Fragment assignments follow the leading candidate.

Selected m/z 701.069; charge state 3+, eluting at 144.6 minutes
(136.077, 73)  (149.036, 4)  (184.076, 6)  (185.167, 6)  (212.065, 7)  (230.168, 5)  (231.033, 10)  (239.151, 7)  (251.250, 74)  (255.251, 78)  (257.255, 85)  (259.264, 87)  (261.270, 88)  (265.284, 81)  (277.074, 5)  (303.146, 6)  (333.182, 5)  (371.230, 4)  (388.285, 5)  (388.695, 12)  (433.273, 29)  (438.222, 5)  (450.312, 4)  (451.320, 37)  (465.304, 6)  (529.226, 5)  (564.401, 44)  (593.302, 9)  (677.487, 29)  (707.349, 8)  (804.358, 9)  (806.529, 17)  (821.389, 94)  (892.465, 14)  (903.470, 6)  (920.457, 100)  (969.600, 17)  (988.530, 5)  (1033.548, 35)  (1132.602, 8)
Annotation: immonium Y (136.077), b1 (433.273), y1 (451.320), y2 (564.401), b2 (593.302), y3 (677.487), b3 (707.349), b4-NH3 (804.358), y4 (806.529), b4 (821.389), a5 (892.465), b5 (920.457), y5 (969.600), b6 (1033.548), b7 (1132.602)
Likeliest peptide: [TMTpro]-QC[Carbamidomethyl]NNVLVYELLK[TMTpro]
Confidence in the match: 99%
Elemental formula: C82[13C]14H159N19[15N]4O26S
Calculated monoisotopic mass: 2100.1898 Da
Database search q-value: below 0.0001
Stretches of unproven order: none

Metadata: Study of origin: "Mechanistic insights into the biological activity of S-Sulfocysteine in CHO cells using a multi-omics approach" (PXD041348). Source organism: Cricetulus griseus. The digesting enzyme was trypsin. MS instrument: timsTOF Pro.